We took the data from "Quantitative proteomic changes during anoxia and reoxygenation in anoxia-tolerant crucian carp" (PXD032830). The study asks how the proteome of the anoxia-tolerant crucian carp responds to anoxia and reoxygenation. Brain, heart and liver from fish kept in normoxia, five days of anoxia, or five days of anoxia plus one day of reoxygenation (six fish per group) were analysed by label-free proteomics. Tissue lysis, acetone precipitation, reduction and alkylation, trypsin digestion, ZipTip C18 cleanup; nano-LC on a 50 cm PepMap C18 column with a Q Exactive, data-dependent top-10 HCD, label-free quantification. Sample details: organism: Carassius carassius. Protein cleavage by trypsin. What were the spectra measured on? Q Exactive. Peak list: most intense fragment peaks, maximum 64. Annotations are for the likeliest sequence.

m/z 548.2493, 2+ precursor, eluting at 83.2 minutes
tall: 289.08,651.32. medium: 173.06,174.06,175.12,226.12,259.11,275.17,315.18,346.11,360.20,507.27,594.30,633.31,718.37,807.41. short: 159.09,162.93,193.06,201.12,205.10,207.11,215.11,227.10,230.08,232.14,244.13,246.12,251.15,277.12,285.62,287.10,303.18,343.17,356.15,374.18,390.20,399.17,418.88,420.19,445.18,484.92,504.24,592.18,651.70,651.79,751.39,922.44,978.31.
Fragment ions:
  175.12 y1 +R
  232.14 y2 +G
  303.18 y3 +A
  360.20 y4 +G
  507.27 y5 +F
  594.30 y6 +S
  651.32 y7 +G
  807.41 y9 +GV
  922.44 y10 +D
  174.06 b1 +(+42.01)-M
  289.08 b2 +D
  346.11 b3 +G
  445.18 b4 +V
  215.11 y2-17
  343.17 y4-17
  633.31 y7-18
  173.06 int. DG
  205.10 int. FG
  226.12 int. VGS-18
  244.13 int. VGS
Candidate: (+42.01)-MDGVGSFGAGR
Certainty: 99%
Mods: acetylation on the N-terminus
Molecular formula: C45H70N14O16S
Monoisotopic mass: 1094.4815 Da
Residues whose order the peaks leave open: none